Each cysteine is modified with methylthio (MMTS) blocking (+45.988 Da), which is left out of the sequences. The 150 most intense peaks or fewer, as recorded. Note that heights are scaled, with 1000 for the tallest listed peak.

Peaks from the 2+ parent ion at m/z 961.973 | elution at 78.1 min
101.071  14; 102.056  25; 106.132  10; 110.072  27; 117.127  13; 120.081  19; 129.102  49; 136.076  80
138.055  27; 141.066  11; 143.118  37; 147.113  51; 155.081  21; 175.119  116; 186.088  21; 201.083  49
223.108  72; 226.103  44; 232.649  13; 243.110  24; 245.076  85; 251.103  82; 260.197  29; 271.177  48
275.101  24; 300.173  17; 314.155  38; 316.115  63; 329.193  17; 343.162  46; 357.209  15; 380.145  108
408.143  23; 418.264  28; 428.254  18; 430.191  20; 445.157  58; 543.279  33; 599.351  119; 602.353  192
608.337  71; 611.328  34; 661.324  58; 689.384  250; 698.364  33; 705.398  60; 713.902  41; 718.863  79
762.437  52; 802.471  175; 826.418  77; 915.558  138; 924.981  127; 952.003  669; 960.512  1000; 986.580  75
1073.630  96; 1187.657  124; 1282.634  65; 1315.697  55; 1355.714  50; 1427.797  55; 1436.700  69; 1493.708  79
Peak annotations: 101.071 is imm. Q; 102.056 is imm. E; 129.102 is y(1)-H2O; 136.076 is imm. Y; 147.113 is y(1); 201.083 is b(2); 260.197 is y(2); 316.115 is b(3); 343.162 is internal PSSA; 408.143 is internal DEY; 418.264 is y(4); 445.157 is b(4); 602.353 is y(6); 689.384 is y(7); 802.471 is y(8); 915.558 is y(9); 986.580 is y(10); 1073.630 is y(11); 1187.657 is y(12); 1315.697 is y(13)
What it could be:
1) AEDEYQNSAIISPSSAIK: 0.99
Mods: none | Elemental formula: C82H131N21O32 | Calculated monoisotopic mass: 1921.9269 Da | Explained intensity: 30% | Cleavages seen: 14 of 17 | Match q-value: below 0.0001 | Neutral mass: 1921.931 Da | Order not shown by the fragments: A1-E2, P13-S14, S15-A16

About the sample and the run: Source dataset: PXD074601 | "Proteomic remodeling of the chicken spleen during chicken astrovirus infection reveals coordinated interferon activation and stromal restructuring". This sample is of Gallus gallus origin. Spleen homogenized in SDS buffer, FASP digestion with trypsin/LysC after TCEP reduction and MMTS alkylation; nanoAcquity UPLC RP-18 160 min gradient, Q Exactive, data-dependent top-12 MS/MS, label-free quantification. Sample details: strain: specific-pathogen-free White Leghorn; material: spleen; time: 4 days post-infection. Proteins were digested with trypsin. These spectra were measured on Q Exactive.